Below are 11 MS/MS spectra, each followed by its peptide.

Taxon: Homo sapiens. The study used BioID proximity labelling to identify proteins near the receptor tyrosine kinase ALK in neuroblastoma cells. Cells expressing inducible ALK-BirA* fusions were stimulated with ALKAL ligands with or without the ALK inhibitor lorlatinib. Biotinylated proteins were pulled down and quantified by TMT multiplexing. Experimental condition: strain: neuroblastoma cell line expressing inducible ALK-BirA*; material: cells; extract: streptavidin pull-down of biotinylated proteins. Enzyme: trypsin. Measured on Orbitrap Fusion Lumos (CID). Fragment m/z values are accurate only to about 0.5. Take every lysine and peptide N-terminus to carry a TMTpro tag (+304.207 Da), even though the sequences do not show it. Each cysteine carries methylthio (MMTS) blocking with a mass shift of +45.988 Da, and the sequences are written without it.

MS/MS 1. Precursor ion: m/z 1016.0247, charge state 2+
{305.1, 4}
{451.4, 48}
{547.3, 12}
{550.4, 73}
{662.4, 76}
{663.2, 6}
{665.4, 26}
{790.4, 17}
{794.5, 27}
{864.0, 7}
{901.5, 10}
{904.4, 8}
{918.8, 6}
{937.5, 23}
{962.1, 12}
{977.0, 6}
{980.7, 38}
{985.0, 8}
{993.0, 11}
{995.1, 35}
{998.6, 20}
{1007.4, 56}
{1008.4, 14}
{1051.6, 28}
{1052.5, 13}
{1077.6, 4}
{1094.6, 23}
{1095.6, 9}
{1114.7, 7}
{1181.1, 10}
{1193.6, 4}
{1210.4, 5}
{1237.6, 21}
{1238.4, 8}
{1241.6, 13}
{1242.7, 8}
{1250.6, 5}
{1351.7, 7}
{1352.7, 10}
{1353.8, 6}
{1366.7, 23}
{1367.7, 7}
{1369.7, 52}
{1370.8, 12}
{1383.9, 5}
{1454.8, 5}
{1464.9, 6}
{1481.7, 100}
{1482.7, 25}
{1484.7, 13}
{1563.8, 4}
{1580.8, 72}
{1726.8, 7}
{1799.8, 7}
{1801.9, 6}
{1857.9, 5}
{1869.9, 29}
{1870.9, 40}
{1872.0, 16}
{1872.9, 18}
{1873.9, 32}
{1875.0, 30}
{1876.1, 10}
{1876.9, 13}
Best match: GGQDQFNWEDVK
Probability: 99%
Matched intensity: 68%
Bonds covered: 9 of 11
Precursor neutral mass: 2030.035 Da
Residues whose order the peaks leave open: G1-Q3
Explained peaks:
  451.4 y1
  547.3 b3
  550.4 y2
  662.4 b4
  663.2 b4 isotope
  665.4 y3
  790.4 b5
  794.5 y4
  937.5 b6
  980.7 y5
  1007.4 precursor-H2O 2+
  1051.6 b7
  1052.5 b7 isotope
  1077.6 y6-NH3
  1094.6 y6
  1095.6 y6 isotope
  1237.6 b8
  1238.4 b8 isotope
  1241.6 y7
  1242.7 y7 isotope
  1351.7 y8-H2O
  1352.7 y8-NH3
  1353.8 y8-NH3 isotope
  1366.7 b9
  1367.7 b9 isotope
  1369.7 y8
  1370.8 y8 isotope
  1481.7 b10
  1482.7 b10 isotope
  1484.7 y9
  1563.8 b11-NH3
  1580.8 b11

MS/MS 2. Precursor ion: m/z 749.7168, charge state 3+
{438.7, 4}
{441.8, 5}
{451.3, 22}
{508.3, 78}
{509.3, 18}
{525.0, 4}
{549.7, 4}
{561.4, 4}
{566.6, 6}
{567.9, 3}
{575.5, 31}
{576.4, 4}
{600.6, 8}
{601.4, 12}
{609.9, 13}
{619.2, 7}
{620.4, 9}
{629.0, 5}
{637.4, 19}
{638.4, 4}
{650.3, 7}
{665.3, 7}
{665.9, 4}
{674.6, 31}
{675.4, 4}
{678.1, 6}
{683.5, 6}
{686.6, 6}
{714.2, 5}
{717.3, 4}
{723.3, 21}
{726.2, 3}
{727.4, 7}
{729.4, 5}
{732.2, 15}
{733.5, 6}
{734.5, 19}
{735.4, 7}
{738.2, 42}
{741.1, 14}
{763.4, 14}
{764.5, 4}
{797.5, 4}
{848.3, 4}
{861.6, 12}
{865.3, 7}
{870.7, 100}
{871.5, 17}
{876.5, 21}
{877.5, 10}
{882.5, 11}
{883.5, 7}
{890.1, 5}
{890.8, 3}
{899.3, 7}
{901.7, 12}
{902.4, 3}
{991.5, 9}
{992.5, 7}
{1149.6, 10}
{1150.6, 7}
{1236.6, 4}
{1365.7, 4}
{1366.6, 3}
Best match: SEEIIDGTSEMNEGK
Probability: 99%
Matched intensity: 62%
Bonds covered: 11 of 14
Precursor neutral mass: 2246.129 Da
Residues whose order the peaks leave open: S1-E3, M11-N12
Explained peaks:
  441.8 y5 2+
  451.3 y1
  508.3 y2
  509.3 y2 isotope
  549.7 y7 2+
  575.5 b8 2+
  600.6 y8 2+
  609.9 b9-H2O 2+
  629.0 y9 2+
  637.4 y3
  638.4 y3 isotope
  650.3 b3
  674.6 b10-H2O 2+
  683.5 b10 2+
  763.4 b4
  764.5 b4 isotope
  861.6 b13-H2O 2+
  870.7 b13 2+
  876.5 b5
  877.5 b5 isotope
  882.5 y5
  883.5 y5 isotope
  991.5 b6
  992.5 b6 isotope
  1149.6 b8
  1150.6 b8 isotope
  1236.6 b9
  1365.7 b10
  1366.6 b10 isotope

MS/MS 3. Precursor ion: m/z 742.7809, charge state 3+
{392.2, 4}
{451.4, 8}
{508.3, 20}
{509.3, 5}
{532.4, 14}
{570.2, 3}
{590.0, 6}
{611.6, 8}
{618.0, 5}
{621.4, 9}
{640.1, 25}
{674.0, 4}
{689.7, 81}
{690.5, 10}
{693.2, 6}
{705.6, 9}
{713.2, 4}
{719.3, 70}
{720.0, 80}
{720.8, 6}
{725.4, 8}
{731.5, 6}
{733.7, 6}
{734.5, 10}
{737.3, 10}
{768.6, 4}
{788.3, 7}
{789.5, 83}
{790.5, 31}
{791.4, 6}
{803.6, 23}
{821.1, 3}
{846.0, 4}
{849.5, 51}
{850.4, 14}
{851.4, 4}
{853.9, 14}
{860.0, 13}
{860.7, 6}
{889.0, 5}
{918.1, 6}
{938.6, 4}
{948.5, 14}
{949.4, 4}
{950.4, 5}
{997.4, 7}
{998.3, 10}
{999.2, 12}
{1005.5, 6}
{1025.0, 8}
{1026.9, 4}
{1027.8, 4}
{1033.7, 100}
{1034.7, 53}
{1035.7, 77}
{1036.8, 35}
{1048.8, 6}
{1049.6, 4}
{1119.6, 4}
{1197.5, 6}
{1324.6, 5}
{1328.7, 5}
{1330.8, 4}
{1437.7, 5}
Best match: SENVDVGKPALGK
Probability: 99%
Matched intensity: 47%
Bonds covered: 10 of 12
Precursor neutral mass: 2225.321 Da
Residues whose order the peaks leave open: N3-V4, P9-A10
Explained peaks:
  392.2 b1
  451.4 y1
  508.3 y2
  509.3 y2 isotope
  611.6 y6 2+
  621.4 y3
  640.1 y7 2+
  689.7 y8 2+
  719.3 b8 2+
  734.5 b4
  789.5 y5
  790.5 y5 isotope
  803.6 b10 2+
  849.5 b5
  850.4 b5 isotope
  853.9 y11 2+
  860.0 b11 2+
  918.1 y12 2+
  948.5 b6
  949.4 b6 isotope
  1005.5 b7
  1437.7 b8

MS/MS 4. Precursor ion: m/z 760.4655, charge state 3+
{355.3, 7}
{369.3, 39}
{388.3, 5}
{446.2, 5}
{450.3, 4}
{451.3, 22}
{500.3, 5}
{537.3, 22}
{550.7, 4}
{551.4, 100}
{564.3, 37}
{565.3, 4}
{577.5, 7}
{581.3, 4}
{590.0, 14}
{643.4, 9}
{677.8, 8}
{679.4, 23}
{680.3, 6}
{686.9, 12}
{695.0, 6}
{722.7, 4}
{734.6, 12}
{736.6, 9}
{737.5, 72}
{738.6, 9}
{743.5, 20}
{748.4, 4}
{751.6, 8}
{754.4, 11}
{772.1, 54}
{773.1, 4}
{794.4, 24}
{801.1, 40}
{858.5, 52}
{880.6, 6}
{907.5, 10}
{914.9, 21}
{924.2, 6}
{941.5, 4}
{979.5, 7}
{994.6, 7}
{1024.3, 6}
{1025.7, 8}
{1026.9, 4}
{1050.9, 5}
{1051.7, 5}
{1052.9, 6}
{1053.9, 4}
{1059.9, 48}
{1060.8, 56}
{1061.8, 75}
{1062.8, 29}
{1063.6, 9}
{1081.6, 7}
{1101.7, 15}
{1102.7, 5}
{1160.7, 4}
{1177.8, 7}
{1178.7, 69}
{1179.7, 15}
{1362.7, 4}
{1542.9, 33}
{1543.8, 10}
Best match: KPGPLPSSLDDLK
Probability: 99%
Matched intensity: 68%
Bonds covered: 10 of 12
Precursor neutral mass: 2278.375 Da
Residues whose order the peaks leave open: P2-G3, P4-L5
Explained peaks:
  369.3 b1 2+
  446.2 b3 2+
  451.3 y1
  551.4 b5 2+
  564.3 y2
  565.3 y2 isotope
  590.0 y8 2+
  643.4 b7 2+
  677.8 b8-H2O 2+
  679.4 y3
  680.3 y3 isotope
  686.9 b8 2+
  695.0 y10 2+
  734.6 b9-H2O 2+
  737.5 b1
  738.6 b1 isotope
  743.5 b9 2+
  754.4 precursor-H2O 3+
  772.1 y12 2+
  794.4 y4
  801.1 b10 2+
  858.5 b11 2+
  907.5 y5
  914.9 b12 2+
  994.6 y6
  1063.6 y7-H2O
  1081.6 y7
  1101.7 b5
  1102.7 b5 isotope
  1160.7 y8-H2O
  1178.7 y8
  1179.7 y8 isotope
  1542.9 y12
  1543.8 y12 isotope

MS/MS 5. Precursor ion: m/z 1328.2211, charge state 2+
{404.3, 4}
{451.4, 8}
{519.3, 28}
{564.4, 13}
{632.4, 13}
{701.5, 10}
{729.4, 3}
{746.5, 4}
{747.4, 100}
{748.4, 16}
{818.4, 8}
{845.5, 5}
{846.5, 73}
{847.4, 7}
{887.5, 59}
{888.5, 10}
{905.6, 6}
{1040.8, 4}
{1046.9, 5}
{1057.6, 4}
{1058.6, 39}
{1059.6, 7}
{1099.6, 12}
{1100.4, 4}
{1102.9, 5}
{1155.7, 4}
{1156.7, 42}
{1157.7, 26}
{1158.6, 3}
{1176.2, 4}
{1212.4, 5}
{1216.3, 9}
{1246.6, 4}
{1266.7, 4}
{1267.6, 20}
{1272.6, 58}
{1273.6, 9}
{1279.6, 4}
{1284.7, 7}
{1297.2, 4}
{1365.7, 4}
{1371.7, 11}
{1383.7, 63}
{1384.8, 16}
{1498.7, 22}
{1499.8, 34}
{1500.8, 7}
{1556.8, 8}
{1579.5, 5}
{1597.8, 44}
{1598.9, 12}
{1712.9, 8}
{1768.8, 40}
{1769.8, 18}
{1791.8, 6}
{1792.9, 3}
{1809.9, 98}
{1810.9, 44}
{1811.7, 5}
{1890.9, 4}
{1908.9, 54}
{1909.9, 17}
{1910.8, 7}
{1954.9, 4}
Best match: VDIDVPDVDVQGPDWHLK
Probability: 99%
Matched intensity: 91%
Bonds covered: 16 of 17
Precursor neutral mass: 2654.428 Da
Residues whose order the peaks leave open: P13-D14
Explained peaks:
  404.3 b1
  451.4 y1
  519.3 b2
  564.4 y2
  632.4 b3
  701.5 y3
  729.4 b4-H2O
  747.4 b4
  748.4 b4 isotope
  818.4 a5
  846.5 b5
  847.4 b5 isotope
  887.5 y4
  888.5 y4 isotope
  905.6 y13 2+
  1058.6 b7
  1059.6 b7 isotope
  1099.6 y6
  1100.4 y6 isotope
  1156.7 y7
  1266.7 y8-H2O
  1267.6 y8-NH3
  1272.6 b9
  1273.6 b9 isotope
  1284.7 y8
  1365.7 y9-H2O
  1371.7 b10
  1383.7 y9
  1384.8 y9 isotope
  1498.7 y10
  1499.8 b11
  1500.8 b11 isotope
  1556.8 b12
  1597.8 y11
  1598.9 y11 isotope
  1712.9 y12
  1768.8 b14
  1769.8 b14 isotope
  1791.8 y13-H2O
  1809.9 y13
  1810.9 y13 isotope
  1890.9 y14-H2O
  1908.9 y14
  1909.9 y14 isotope
  1954.9 b15

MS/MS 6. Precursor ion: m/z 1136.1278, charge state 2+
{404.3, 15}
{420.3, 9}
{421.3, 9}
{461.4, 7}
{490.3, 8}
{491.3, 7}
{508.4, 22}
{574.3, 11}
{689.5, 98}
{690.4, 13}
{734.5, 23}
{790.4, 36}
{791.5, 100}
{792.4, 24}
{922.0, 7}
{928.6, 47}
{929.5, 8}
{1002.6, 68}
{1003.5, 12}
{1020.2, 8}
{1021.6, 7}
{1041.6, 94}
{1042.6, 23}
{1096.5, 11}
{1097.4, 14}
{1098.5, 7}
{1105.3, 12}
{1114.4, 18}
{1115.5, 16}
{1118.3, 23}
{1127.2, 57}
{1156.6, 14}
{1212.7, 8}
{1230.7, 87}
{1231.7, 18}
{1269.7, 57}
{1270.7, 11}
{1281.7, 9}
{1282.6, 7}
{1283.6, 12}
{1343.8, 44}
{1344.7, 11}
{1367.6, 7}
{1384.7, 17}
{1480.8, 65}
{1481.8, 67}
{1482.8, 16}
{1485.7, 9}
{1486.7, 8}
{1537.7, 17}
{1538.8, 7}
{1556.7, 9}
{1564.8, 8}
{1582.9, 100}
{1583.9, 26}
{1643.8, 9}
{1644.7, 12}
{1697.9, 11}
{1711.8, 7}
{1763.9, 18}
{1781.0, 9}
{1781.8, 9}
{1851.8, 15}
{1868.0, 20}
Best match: VGIDTPDIDIHGPEGK
Probability: 99%
Matched intensity: 83%
Bonds covered: 13 of 15
Precursor neutral mass: 2270.241 Da
Residues whose order the peaks leave open: P13-E14, G15-K16
Explained peaks:
  404.3 b1
  461.4 b2
  490.3 y2-H2O
  508.4 y2
  574.3 b3
  689.5 b4
  690.4 b4 isotope
  734.5 y4
  790.4 b5
  791.5 y5
  792.4 y5 isotope
  928.6 y6
  929.5 y6 isotope
  1002.6 b7
  1003.5 b7 isotope
  1041.6 y7
  1042.6 y7 isotope
  1127.2 precursor-H2O 2+
  1156.6 y8
  1212.7 b9-H2O
  1230.7 b9
  1231.7 b9 isotope
  1269.7 y9
  1270.7 y9 isotope
  1343.8 b10
  1344.7 b10 isotope
  1367.6 y10-NH3
  1384.7 y10
  1480.8 b11
  1481.8 y11
  1482.8 y11 isotope
  1537.7 b12
  1538.8 b12 isotope
  1564.8 y12-H2O
  1582.9 y12
  1583.9 y12 isotope
  1697.9 y13
  1763.9 b14
  1868.0 y15

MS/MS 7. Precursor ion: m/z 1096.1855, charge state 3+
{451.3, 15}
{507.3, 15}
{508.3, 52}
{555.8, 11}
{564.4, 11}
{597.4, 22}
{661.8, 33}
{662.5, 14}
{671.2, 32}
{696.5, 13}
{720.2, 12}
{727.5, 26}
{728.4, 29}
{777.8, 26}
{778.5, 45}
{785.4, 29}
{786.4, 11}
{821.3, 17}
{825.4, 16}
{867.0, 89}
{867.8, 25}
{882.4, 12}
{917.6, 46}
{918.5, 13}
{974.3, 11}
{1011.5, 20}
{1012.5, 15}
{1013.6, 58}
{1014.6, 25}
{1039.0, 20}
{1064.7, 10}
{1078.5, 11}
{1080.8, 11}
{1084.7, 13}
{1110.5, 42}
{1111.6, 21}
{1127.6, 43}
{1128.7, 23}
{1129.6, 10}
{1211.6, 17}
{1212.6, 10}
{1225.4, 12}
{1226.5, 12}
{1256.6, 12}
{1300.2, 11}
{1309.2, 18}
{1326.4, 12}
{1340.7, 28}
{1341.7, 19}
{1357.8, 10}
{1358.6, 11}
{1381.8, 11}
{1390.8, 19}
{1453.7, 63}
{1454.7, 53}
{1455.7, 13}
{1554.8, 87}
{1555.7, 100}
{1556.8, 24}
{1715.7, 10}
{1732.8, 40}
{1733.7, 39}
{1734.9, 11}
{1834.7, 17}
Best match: EVYEGEVTELTPCETENPMGGYGK
Probability: 99%
Matched intensity: 69%
Bonds covered: 15 of 23
Precursor neutral mass: 3285.535 Da
Residues whose order the peaks leave open: E1-E4, P12-T15, P18-M19, G21-Y22
Explained peaks:
  451.3 y1
  507.3 y7 2+
  508.3 y2
  564.4 y8 2+
  727.5 b10 2+
  728.4 y4
  777.8 b11 2+
  785.4 y5
  786.4 y5 isotope
  825.4 b4
  867.0 y13 2+
  882.4 b5
  917.6 y14 2+
  974.3 y15 2+
  1011.5 b6
  1012.5 b6 isotope
  1013.6 y7
  1014.6 y7 isotope
  1110.5 b7
  1111.6 b7 isotope
  1127.6 y8
  1128.7 y8 isotope
  1211.6 b8
  1212.6 b8 isotope
  1256.6 y9
  1340.7 b9
  1341.7 b9 isotope
  1453.7 b10
  1454.7 b10 isotope
  1554.8 b11
  1555.7 b11 isotope
  1732.8 y13
  1733.7 y13 isotope

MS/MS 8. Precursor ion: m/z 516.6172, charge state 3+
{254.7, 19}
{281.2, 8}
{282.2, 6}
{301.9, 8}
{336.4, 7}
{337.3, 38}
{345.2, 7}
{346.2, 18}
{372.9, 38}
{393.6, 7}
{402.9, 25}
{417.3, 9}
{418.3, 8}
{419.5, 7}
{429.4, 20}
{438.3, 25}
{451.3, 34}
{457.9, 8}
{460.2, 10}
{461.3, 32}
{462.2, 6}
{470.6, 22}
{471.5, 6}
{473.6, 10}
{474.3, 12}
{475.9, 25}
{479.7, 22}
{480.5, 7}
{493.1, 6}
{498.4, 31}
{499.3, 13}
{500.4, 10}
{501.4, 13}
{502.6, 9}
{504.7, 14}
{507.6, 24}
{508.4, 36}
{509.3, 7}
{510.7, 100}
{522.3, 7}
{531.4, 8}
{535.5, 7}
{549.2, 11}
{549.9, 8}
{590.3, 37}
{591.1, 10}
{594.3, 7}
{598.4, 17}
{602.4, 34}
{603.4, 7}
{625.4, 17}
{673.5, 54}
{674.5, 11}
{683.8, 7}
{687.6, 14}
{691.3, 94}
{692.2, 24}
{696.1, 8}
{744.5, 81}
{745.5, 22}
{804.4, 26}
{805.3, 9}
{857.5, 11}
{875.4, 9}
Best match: ILAAALTECHR
Probability: 99%
Matched intensity: 62%
Bonds covered: 9 of 10
Precursor neutral mass: 1546.830 Da
Residues whose order the peaks leave open: C9-H10
Explained peaks:
  337.3 y5-H2O 2+ or b4 2+
  346.2 y5 2+
  372.9 b5 2+
  402.9 y6 2+
  418.3 b1
  429.4 b6 2+ or y7-H2O 2+
  438.3 y7 2+
  461.3 y3
  462.2 y3 isotope
  510.7 precursor-H2O 3+
  531.4 b2
  535.5 b8-H2O 2+
  590.3 y4
  591.1 y4 isotope
  602.4 b3
  603.4 b3 isotope
  673.5 b4
  674.5 b4 isotope
  687.6 b10 2+
  691.3 y5
  692.2 y5 isotope
  744.5 b5
  745.5 b5 isotope
  804.4 y6
  805.3 y6 isotope
  857.5 b6
  875.4 y7

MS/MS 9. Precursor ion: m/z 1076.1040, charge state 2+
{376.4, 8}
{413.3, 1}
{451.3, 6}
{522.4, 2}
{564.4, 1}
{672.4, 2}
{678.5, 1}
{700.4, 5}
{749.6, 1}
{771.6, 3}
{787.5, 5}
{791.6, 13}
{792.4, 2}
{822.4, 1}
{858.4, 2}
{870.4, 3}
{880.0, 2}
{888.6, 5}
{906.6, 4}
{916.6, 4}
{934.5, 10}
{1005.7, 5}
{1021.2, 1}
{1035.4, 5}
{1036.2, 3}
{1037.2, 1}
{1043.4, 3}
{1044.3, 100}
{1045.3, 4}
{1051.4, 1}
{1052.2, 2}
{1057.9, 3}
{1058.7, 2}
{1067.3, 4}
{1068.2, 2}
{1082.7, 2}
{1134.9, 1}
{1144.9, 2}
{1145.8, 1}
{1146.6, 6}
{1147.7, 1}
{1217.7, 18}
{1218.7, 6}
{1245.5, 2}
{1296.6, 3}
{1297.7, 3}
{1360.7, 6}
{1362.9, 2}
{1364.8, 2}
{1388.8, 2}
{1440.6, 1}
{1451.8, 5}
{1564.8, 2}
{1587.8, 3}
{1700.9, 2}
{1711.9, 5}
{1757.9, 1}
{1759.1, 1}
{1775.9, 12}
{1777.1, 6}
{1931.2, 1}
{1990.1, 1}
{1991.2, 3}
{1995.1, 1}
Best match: APNISM(ox)PDVDLNLK
Probability: 99%
Matched intensity: 42%
Bonds covered: 10 of 13
Precursor neutral mass: 2150.193 Da
Residues whose order the peaks leave open: P2-I4, P7-D8
Explained peaks:
  376.4 b1
  451.3 y1
  564.4 y2
  678.5 y3
  700.4 b4
  787.5 b5
  791.6 y4
  906.6 y5
  916.6 b6-H2O
  934.5 b6
  1005.7 y6
  1067.3 precursor-H2O 2+
  1146.6 b8
  1147.7 b8 isotope
  1217.7 y8
  1218.7 y8 isotope
  1360.7 b10
  1364.8 y9
  1451.8 y10
  1587.8 b12
  1700.9 b13
  1775.9 y13
  1777.1 y13 isotope

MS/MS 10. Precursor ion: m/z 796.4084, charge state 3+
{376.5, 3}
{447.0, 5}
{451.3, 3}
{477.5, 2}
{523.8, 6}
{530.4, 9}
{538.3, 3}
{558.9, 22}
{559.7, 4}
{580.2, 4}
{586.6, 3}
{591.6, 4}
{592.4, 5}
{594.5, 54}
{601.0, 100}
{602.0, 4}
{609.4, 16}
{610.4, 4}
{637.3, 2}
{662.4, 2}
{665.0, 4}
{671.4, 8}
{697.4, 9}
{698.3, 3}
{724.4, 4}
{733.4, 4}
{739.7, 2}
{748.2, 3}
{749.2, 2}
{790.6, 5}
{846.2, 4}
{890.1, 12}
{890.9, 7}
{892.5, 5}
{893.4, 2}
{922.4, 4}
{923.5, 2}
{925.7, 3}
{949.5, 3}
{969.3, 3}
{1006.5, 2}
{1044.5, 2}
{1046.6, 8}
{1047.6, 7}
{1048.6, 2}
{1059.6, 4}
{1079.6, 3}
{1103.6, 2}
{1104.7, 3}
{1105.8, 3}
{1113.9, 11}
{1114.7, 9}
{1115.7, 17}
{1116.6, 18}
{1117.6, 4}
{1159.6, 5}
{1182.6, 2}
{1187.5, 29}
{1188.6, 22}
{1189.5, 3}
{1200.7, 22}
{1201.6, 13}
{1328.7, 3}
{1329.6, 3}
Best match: ATCAPQHGAPGPGPADASK
Probability: 99%
Matched intensity: 74%
Bonds covered: 14 of 18
Precursor neutral mass: 2386.203 Da
Residues whose order the peaks leave open: T2-A4, P5-Q6, P14-A15
Explained peaks:
  451.3 y1
  523.8 y8 2+
  530.4 b7 2+
  538.3 y2
  558.9 b8 2+
  594.5 b9 2+
  601.0 y10 2+
  609.4 y3
  610.4 y3 isotope
  665.0 y12 2+
  697.4 b4
  698.3 b4 isotope
  724.4 y4
  733.4 y13 2+
  890.1 b16 2+
  892.5 y6
  893.4 y6 isotope
  922.4 b6
  923.5 b6 isotope
  949.5 y7
  1006.5 y18 2+
  1046.6 y8
  1047.6 y8 isotope
  1059.6 b7
  1103.6 y9
  1116.6 b8
  1117.6 b8 isotope
  1187.5 b9
  1188.6 b9 isotope
  1200.7 y10
  1201.6 y10 isotope
  1328.7 y12

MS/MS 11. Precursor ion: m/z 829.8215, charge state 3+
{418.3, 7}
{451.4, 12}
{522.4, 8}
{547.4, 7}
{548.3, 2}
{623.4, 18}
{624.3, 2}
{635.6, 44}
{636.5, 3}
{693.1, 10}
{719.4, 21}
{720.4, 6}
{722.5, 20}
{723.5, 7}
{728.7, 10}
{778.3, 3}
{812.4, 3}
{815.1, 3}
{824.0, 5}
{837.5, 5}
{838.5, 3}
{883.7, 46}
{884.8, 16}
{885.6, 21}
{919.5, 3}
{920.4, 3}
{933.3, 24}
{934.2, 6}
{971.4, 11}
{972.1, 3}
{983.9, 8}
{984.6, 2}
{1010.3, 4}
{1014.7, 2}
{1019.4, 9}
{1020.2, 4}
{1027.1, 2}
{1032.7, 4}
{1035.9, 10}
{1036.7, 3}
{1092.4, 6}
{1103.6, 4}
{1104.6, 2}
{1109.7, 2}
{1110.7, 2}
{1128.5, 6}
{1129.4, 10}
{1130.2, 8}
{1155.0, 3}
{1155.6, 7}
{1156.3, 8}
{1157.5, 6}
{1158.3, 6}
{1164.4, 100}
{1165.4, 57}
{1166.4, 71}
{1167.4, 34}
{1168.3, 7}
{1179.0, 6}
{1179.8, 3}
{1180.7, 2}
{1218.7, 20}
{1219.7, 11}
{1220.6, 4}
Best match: LEGDLSLADKDVTAK
Probability: 99%
Matched intensity: 43%
Bonds covered: 12 of 14
Precursor neutral mass: 2486.443 Da
Residues whose order the peaks leave open: G3-D4, L5-S6
Explained peaks:
  418.3 b1
  451.4 y1
  522.4 y2
  547.4 b2
  548.3 b2 isotope
  623.4 y3
  624.3 y3 isotope
  635.6 y6 2+
  693.1 y7 2+
  719.4 b4
  720.4 b4 isotope
  722.5 y4
  723.5 y4 isotope
  728.7 y8 2+
  837.5 y5
  838.5 y5 isotope
  883.7 b11 2+
  919.5 b6
  933.3 b12 2+
  971.4 y13 2+
  1019.4 b14 2+
  1032.7 b7
  1035.9 y14 2+
  1103.6 b8
  1104.6 b8 isotope
  1218.7 b9
  1219.7 b9 isotope